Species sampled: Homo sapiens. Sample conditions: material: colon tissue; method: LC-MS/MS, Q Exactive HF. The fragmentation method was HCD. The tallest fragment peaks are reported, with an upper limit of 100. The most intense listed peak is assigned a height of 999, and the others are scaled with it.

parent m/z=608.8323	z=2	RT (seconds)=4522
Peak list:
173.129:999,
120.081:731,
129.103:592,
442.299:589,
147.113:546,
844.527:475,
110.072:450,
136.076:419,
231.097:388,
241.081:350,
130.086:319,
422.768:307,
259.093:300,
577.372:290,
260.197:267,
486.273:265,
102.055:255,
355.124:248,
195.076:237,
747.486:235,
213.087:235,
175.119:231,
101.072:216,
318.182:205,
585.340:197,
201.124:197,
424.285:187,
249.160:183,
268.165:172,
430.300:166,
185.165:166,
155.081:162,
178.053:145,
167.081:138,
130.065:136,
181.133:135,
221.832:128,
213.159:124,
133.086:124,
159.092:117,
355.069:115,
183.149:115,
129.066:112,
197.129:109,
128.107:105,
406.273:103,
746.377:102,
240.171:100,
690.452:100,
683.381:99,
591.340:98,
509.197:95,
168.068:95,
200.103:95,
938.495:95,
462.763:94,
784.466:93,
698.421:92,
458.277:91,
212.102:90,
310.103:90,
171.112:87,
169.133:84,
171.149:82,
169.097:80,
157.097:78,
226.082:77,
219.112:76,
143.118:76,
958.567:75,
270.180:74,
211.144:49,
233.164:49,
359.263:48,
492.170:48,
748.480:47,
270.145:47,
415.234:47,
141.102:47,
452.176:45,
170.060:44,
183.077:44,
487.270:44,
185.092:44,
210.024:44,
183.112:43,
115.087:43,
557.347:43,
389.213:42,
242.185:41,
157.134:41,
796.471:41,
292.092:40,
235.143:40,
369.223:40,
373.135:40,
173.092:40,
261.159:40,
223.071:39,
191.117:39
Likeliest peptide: EENPGIFAVLK
How sure: secure
Molecular formula: C56H89N13O17
Calculated monoisotopic mass: 1215.6499 Da
Share of listed intensity explained: 43%
Bond coverage: 9 of 10
Organism: Homo sapiens
Order not fixed by the main ion series: none
Fragment matches:
102.055 → a1
120.081 → Imm-F
129.103 → y1-H2O
130.086 → y1-NH3
147.113 → y1
231.097 → a2
241.081 → b2-H2O
242.185 → y2-H2O
259.093 → b2
260.197 → y2
268.165 → PGI internal
318.182 → GIF internal
355.124 → b3-H2O
359.263 → y3
373.135 → b3
415.234 → PGIF internal
422.768 → y8++
430.300 → y4
452.176 → b4-H2O
486.273 → PGIFA internal
509.197 → b5-H2O
577.372 → y5
585.340 → PGIFAV internal
690.452 → y6
747.486 → y7
844.527 → y8
958.567 → y9